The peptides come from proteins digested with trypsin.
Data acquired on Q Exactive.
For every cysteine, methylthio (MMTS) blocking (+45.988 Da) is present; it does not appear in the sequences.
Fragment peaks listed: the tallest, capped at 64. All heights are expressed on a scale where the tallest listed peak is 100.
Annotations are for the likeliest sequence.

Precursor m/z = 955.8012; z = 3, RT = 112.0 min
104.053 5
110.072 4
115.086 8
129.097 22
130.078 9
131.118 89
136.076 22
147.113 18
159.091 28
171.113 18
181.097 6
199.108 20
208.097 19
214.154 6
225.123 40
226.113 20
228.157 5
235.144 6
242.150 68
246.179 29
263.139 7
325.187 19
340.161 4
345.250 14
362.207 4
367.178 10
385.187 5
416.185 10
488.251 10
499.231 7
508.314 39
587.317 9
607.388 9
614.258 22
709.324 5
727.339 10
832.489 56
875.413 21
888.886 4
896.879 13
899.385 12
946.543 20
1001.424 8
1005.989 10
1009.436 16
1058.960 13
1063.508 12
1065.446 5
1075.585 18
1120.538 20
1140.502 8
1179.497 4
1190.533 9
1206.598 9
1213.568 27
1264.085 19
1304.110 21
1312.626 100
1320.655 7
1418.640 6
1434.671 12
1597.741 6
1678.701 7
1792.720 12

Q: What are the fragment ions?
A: {"y1+": 147.113, "y2+": 246.179, "y3+": 345.250, "y4+": 508.314, "y5+": 607.388, "y7+": 832.489, "y8+": 946.543, "y9+": 1075.585, "y10+": 1206.598, "y11+": 1320.655, "y13+": 1597.741, "y17++": 1005.989, "y18++": 1063.508, "y19++": 1120.538, "y20++": 1213.568, "y21++": 1264.085, "y22++": 1312.626, "y22+++": 875.413, "b2+": 242.150, "y22-NH3++": 1304.110, "b2-NH3+": 225.123, "a2+": 214.154, "internal LG": 171.113, "internal PT-H2O": 181.097, "internal PT": 199.108, "internal VY-CO": 235.144, "internal VY": 263.139, "internal PQV": 325.187, "internal NPQ": 340.161, "internal VYV": 362.207, "internal PTW-H2O": 367.178, "internal PTW": 385.187, "internal PQVY": 488.251, "internal PTWN": 499.231, "internal PQVYV": 587.317, "internal PTWND": 614.258, "internal PTWNDL": 727.339, "immonium M": 104.053, "immonium Y": 136.076, "immonium W": 159.091}

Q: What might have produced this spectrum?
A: LQPTWNDLGDKYNNMENPQVYVVK - 0.99